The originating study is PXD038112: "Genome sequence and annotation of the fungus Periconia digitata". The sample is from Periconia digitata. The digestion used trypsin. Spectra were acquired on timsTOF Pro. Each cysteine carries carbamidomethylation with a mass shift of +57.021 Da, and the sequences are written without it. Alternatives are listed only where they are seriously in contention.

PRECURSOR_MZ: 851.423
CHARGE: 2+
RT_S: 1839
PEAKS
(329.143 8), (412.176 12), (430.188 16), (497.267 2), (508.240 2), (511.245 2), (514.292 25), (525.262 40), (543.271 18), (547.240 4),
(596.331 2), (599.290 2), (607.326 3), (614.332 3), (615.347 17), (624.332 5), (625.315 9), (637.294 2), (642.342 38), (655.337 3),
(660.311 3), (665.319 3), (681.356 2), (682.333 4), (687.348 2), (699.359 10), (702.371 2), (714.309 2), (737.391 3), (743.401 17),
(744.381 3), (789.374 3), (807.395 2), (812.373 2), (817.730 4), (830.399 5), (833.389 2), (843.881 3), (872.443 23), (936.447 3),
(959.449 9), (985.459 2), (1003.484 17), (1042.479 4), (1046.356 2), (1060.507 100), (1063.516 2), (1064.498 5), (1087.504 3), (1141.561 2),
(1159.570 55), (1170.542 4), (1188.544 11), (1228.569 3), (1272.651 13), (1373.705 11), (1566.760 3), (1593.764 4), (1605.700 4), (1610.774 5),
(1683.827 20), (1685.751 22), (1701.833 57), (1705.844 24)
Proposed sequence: NDVTIVGMEQTPLER
Estimated confidence: 0.99
Lower-ranked matches: nothing close
Chemical formula: C71H120N20O26S
Calculated mass: 1700.8403 Da
Cleavages seen: 9 of 14
Protein: Rieske domain-containing protein (PDIGIT_LOCUS1594, A0A9W4U4B5)
Protein's organism: Periconia digitata
Peak annotations: b3 at 329.143, b4-H2O at 412.176, b4 at 430.188, y4-NH3 at 497.267, y4 at 514.292, b5-H2O at 525.262, b5 at 543.271, y5 at 615.347, b6-H2O at 624.332, b6-NH3 at 625.315, b6 at 642.342, b7-H2O at 681.356, b7-NH3 at 682.333, y12++ at 687.348, b7 at 699.359, y6 at 743.401, b8 at 830.399, y7 at 872.443, b9 at 959.449, y8-H2O at 985.459, y8 at 1003.484, y9-H2O at 1042.479, y9 at 1060.507, b10 at 1087.504, y10-H2O at 1141.561, y10 at 1159.570, b11-H2O at 1170.542, b11 at 1188.544, y11 at 1272.651, y12 at 1373.705, parent at 1701.833